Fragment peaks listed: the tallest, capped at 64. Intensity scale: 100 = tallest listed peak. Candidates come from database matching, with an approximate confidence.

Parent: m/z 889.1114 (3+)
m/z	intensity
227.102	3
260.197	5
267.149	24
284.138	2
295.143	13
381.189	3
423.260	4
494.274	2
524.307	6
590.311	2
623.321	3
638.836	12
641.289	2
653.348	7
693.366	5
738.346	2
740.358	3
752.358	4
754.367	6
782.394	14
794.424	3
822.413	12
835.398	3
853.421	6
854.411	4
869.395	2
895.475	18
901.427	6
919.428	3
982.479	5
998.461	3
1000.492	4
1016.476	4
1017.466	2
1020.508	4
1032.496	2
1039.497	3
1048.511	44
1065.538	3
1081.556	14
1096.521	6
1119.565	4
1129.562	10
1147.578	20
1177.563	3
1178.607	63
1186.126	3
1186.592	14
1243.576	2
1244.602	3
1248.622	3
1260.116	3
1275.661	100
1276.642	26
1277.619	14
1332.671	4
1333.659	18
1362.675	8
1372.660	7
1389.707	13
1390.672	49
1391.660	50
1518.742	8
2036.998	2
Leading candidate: FFIEREPEVEGGPPWLEETYLK (very high)
PTMs: none | Molecular formula: C126H181N27O37 | Monoisotopic mass: 2664.3112 Da | Share of listed intensity explained: 68% | Bonds covered: 18 of 21 | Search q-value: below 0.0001 | Protein match: Histidine kinase group protein (SMACR_02891, A0A8S8ZH53) | Species: Sordaria macrospora | Precursor neutral mass: 2664.312 Da
Peak identities: 227.102 -> int. EP, 260.197 -> y2, 267.149 -> a2, 284.138 -> int. PW, 295.143 -> b2, 381.189 -> int. PPW, 423.260 -> y3, 494.274 -> int. PPWL, 524.307 -> y4, 623.321 -> int. PPWLE, 653.348 -> y5, 693.366 -> b5, 752.358 -> int. PPWLEE, 782.394 -> y6, 794.424 -> a6, 822.413 -> b6, 895.475 -> y7, 1020.508 -> a8, 1048.511 -> b8, 1081.556 -> y8, 1129.562 -> y19++, 1147.578 -> b9, 1178.607 -> y9, 1260.116 -> b21++, 1275.661 -> y10, 1332.671 -> y11, 1362.675 -> a12, 1372.660 -> b12-H2O, 1389.707 -> y12, 1390.672 -> b12, 1518.742 -> y13

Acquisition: Species sampled: Sordaria macrospora. Experimental condition: strain: R19027 (wild type); genotype: wild type; genome: PRJNA391581; material: mycelium; time: 7 days; medium: BMM liquid medium; method: trypsin digestion, pH 8. Digestion was done with trypsin.